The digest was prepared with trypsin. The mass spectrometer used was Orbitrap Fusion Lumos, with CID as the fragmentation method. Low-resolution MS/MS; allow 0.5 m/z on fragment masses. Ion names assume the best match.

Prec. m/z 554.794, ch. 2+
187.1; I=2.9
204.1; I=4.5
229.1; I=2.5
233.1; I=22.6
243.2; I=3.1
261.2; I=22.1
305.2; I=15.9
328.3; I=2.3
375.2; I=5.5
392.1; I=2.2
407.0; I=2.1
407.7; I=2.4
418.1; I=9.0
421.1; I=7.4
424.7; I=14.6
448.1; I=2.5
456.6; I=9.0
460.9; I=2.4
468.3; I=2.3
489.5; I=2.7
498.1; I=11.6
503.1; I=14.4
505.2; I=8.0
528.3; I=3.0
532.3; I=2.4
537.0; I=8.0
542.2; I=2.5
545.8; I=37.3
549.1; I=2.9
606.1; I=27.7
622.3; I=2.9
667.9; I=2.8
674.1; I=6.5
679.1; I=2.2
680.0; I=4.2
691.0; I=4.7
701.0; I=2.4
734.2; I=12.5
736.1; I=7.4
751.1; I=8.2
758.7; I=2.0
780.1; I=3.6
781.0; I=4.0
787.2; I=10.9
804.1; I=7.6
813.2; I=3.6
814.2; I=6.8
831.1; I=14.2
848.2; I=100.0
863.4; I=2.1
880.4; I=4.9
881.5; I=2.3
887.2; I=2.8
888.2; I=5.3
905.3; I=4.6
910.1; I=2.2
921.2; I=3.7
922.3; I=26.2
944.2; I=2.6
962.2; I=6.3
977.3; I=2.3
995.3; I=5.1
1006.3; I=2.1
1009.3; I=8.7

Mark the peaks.
204.1 y2
305.2 y3
418.1 y4
549.1 y5
606.1 y6
734.2 y7
848.2 y8
424.7 y8^2
995.3 y9
498.1 y9^2
261.2 b2
375.2 b3
503.1 b4
804.1 b7
905.3 b8
962.2 b9
977.3 y9-18
542.2 b5-18
674.1 b6-17
787.2 b7-17
887.2 b8-18
888.2 b8-17
944.2 b9-18
233.1 a2
545.8 precursor-18^2

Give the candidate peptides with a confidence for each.
- LFNQGMITGK | 0.99